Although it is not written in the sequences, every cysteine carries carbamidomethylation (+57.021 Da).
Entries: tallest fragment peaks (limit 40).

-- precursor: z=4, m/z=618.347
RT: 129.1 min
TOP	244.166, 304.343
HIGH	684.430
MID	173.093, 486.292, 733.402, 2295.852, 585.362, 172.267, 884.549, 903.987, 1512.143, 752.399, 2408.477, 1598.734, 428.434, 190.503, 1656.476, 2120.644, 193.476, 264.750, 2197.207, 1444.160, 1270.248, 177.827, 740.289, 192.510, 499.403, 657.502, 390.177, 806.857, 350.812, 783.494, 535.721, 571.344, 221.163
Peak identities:
b2: 173.093
y2: 244.166
y4: 486.292
y5: 585.362
y6: 684.430
y7: 783.494
y8: 884.549
Proposed sequence: TAITDAAGVASLLTTAETVVVEIPK [90%]
Modifications: none
Elemental formula: C109H188N26O38
Intensity explained: 30%
Order taken from the database: T1-A2, I3-E17, E22-I23, P24-K25

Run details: Peptides were generated by digestion with trypsin. The peptides were measured on Q Exactive.